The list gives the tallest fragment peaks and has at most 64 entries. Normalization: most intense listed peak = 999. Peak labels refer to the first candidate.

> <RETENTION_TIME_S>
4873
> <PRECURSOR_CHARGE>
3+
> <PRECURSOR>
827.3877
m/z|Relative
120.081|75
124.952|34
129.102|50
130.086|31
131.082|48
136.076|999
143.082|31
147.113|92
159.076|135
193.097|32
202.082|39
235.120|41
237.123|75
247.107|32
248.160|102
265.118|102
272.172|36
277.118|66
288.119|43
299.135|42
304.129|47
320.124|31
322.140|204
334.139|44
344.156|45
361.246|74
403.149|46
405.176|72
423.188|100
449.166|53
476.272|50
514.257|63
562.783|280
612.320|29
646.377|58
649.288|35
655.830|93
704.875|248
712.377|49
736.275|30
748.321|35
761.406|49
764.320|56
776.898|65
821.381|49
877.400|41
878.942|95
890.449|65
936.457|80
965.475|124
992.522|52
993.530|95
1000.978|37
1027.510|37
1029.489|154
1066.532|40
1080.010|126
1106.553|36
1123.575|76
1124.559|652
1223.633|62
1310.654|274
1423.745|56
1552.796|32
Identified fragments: 147.113 y(1), 248.160 y(2), 361.246 y(3), 476.272 y(4), 646.377 y(6), 761.406 y(7), 890.449 y(8), 1027.510 y(9), 514.257 y(9)++, 1124.559 y(10), 562.783 y(10)++, 1223.633 y(11), 612.320 y(11)++, 1310.654 y(12), 655.830 y(12)++, 1423.745 y(13), 712.377 y(13)++, 1552.796 y(14), 776.898 y(14)++, 878.942 y(16)++, 936.457 y(17)++, 1000.978 y(18)++, 1029.489 y(19)++, 1080.010 y(20)++, 159.076 b(2), 322.140 b(3), 423.188 b(4), 129.102 y(1)-H2O, 130.086 y(1)-NH3, 1106.553 y(10)-H2O, 304.129 b(3)-H2O, 405.176 b(4)-H2O, 131.082 a(2), 821.381 parent-H2O+++, 235.120 internal PH, 237.123 internal YT-CO, 247.107 internal YT-H2O, 265.118 internal YT, 277.118 internal FE, 288.119 internal TGE, 320.124 internal DGF, 334.139 internal GFE, 403.149 internal TGED, 449.166 internal EDGF, 120.081 immonium F, 136.076 immonium Y
Call: TGYTGEDGFEISVPHEN(deam)AVDLTK (99%)
Modifications: deamidation on N17 | Precursor error: +0.9 ppm | Intensity explained: 82% | Observed mass: 2479.141 Da

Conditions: The sample comes from Marchantia polymorpha. The sample: run type: fraction series; material: thallus with rhizoids; pooled conditions: Tak-1, Tak-2, Mpfer-1, Mpmri-1; extract: strong cation exchange fractionation; fraction: SCX fraction 5. Enzyme used for proteolysis: trypsin. Data were collected with HCD fragmentation on Q Exactive Plus.